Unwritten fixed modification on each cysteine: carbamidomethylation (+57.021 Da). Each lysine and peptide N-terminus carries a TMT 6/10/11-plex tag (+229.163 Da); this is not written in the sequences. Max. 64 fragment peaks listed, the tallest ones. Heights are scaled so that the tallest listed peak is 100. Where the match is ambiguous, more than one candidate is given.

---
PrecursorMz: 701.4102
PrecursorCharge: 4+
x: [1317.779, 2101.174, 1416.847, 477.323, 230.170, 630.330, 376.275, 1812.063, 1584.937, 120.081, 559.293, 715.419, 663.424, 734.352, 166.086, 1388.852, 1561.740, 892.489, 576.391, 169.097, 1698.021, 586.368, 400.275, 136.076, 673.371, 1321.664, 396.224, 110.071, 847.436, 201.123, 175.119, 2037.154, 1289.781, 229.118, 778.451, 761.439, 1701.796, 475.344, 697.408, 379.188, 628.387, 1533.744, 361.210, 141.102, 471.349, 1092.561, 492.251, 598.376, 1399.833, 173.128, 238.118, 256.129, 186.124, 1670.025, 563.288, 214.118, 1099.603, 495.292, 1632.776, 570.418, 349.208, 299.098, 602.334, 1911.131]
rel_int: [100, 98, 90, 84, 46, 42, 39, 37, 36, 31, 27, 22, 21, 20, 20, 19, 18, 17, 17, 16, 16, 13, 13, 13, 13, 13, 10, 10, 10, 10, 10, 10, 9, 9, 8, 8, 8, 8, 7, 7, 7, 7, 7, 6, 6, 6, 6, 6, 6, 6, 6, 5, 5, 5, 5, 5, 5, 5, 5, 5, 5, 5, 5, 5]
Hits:
#1 MMANGILKVPAINVNDSVTK (prob. 99%)
Formula: C115[13C]12H219N28[15N]3O34S2; Error: +0.0 ppm; Intensity explained: 59%; Bonds covered: 16 of 19; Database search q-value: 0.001; Protein: Adenosylhomocysteinase (AHCY, P23526); Neutral mass: 2801.612 Da
Matched peaks: 141.102 = internal-PA-CO, 169.097 = internal-PA, 173.128 = internal-VT-CO, 186.124 = internal-NV-CO, 201.123 = internal-VT, 214.118 = internal-NV, 230.170 = intact tag, 361.210 = b(1), 376.275 = y(1), 396.224 = internal-PAIN, 471.349 = internal-LK, 477.323 = y(2), 492.251 = b(2), 495.292 = internal-PAINV, 563.288 = b(3), 570.418 = internal-LKV, 576.391 = y(3), 663.424 = y(4), 734.352 = b(5), 778.451 = y(5), 847.436 = b(6), 892.489 = y(6), 1289.781 = a(8), 1317.779 = b(8), 1388.852 = a(9), 1416.847 = b(9), 1584.937 = b(11), 1670.025 = a(12), 1698.021 = b(12), 1812.063 = b(13), 1911.131 = b(14)

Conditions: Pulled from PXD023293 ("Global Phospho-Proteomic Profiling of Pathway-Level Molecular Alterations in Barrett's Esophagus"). Species: Homo sapiens. Conditions of this sample: material: esophageal biopsy; multiplexed: Barrett's esophagus, paired adjacent normal and non-Barrett's control biopsies. Protease used: trypsin. The instrument was Q Exactive HF-X. Fragments with a clear isotope pattern were recalculated as singly charged ions.